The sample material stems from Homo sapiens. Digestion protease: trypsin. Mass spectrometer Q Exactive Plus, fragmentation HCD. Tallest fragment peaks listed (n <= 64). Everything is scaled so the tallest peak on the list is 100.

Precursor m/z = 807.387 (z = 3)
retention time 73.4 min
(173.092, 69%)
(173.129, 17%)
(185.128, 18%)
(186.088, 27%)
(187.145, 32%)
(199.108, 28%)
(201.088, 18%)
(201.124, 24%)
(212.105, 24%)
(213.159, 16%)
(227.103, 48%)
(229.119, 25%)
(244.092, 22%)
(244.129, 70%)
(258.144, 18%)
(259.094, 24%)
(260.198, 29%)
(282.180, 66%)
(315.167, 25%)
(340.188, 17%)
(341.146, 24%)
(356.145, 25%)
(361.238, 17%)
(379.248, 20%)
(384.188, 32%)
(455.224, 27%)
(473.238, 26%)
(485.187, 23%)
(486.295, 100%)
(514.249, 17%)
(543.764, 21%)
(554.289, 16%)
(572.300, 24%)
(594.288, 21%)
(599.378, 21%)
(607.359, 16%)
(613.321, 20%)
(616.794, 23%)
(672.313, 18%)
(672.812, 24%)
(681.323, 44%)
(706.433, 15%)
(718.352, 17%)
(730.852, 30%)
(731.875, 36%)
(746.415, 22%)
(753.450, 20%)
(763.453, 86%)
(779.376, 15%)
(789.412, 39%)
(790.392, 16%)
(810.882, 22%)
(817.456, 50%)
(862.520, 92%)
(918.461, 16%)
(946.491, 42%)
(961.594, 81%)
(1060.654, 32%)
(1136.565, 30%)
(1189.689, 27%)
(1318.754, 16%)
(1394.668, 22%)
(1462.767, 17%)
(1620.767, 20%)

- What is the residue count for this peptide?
  Peptide length = 22 residues.

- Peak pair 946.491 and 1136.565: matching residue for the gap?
  The spacing comes out at 190.074. That corresponds to tryptophan (W) with oxidation to kynurenine, residue mass 190.074.

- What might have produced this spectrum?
  1. TAAASAVLDPEEEW(+3.99)EAM(+15.99)LPELK (highly likely, 90%)

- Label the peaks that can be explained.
  b2+ = 173.09; b3+ = 244.13; int SAV = 258.14; y2+ = 260.20; b4+ = 315.17; int LPE = 340.19; int PEE = 356.15; b5-H2O+ = 384.19; b6-H2O+ = 455.22; b6+ = 473.24; int PEEE = 485.19; y4+ = 486.30; b7-H2O+ = 554.29; b7+ = 572.30; y5+ = 599.38; y6+ = 746.42; y7-CH4SO+ = 753.45; y13++ = 810.88; y7+ = 817.46; y8+ = 946.49; y9+ = 1136.57; y11+ = 1394.67; y13+ = 1620.77

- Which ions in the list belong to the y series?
  y2, y4, y5, y6, y7, y8, y9, y11 and y13.

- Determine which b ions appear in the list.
  b2, b3, b4, b6 and b7.

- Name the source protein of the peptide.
  Condensin complex subunit 1 (NCAPD2, Q15021), residues 466 to 487.